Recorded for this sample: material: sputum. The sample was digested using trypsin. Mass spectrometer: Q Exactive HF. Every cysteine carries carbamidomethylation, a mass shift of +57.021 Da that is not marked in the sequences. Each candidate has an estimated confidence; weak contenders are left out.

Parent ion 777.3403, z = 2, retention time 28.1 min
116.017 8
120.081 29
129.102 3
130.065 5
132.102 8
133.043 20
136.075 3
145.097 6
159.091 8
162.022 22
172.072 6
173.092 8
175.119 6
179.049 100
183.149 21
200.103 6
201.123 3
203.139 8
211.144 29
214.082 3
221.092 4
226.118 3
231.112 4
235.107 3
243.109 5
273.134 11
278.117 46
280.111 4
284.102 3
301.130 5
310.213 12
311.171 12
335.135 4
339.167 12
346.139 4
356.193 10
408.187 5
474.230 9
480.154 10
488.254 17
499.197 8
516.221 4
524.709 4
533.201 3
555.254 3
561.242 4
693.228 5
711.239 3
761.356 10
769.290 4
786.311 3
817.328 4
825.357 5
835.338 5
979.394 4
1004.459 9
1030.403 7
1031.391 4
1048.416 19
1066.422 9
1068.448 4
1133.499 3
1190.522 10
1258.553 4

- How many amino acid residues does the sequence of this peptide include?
  15 residues long.

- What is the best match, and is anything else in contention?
  QAGVCFGDSGSPLVC
Conf.: 99%
Runners-up: -

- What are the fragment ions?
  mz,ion
179.049,y1
278.117,y2
120.081,immonium F
211.144,PL internal
183.149,PL-28 internal
133.043,immonium C(cam)
1048.416,b11-18
488.254,y4
339.167,b4-17
310.213,PLV internal
480.154,CFGD internal
356.193,b4
1066.422,b11
499.197,b5-17
200.103,b2
835.338,b8
516.221,b5
817.328,b8-18
1258.553,b13-18
979.394,b10

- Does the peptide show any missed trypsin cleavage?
  Zero missed sites.

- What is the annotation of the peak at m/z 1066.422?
  The ion at m/z 1066.422 is b11, corresponding to the first 11 residues (QAGVCFGDSGS), charge 1+.